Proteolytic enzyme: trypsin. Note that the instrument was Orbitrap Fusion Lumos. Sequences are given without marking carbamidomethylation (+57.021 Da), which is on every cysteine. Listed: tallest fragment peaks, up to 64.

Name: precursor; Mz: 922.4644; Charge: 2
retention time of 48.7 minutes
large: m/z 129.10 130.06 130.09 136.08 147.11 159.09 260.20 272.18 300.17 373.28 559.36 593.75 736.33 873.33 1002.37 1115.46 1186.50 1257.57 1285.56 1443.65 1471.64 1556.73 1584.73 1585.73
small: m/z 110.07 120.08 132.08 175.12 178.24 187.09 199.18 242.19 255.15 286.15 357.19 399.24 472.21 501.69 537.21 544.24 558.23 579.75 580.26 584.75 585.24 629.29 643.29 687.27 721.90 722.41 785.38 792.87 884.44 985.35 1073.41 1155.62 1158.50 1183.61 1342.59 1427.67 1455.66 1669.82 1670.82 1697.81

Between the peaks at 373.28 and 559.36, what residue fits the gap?
Gap 186.08: tryptophan (W), residue mass 186.08.

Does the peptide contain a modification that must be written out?
Negative.

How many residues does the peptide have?
Residue count: 16.

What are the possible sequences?
GNDDERADEIAVWLLK (0.99)

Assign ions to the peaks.
159.09 → immonium W
1285.56 → b12+
1186.50 → b11+
260.20 → y2+
147.11 → y1+
1257.57 → a12+
129.10 → y1-H2O+
1471.64 → b13+
1002.37 → b9+
873.33 → b8+
130.09 → y1-NH3+
559.36 → y4+
1443.65 → a13+
373.28 → y3+
593.75 → b11++
1556.73 → a14+
1585.73 → b14+ isotope
1584.73 → b14+
1115.46 → b10+
300.17 → internal WL
736.33 → b13++
272.18 → internal WL-CO
1158.50 → a11+
242.19 → y2-H2O+
1670.82 → a15+ isotope
286.15 → internal VW
558.23 → b10++
722.41 → y12++ isotope
585.24 → b11-NH3++
643.29 → b12++
1697.81 → b15+
687.27 → b6+
721.90 → y12++
501.69 → b9++
792.87 → b14++
1669.82 → a15+
472.21 → internal DERA
985.35 → b9-NH3+
399.24 → internal VWL
357.19 → internal AVW
584.75 → b11-H2O++

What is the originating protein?
Formate acetyltransferase (pflB, A0A2G8I7X0), residues 559 to 574; it is shared, with other genes numbering 1.

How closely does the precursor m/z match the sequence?
Calc. m/z 922.4629, error +1.7 ppm.

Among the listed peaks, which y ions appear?
y1, y2, y3, y4 and y12.

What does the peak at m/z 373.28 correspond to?
m/z: 373.28 | Ion: y3+ | Description: the last 3 residues (LLK), charge 1+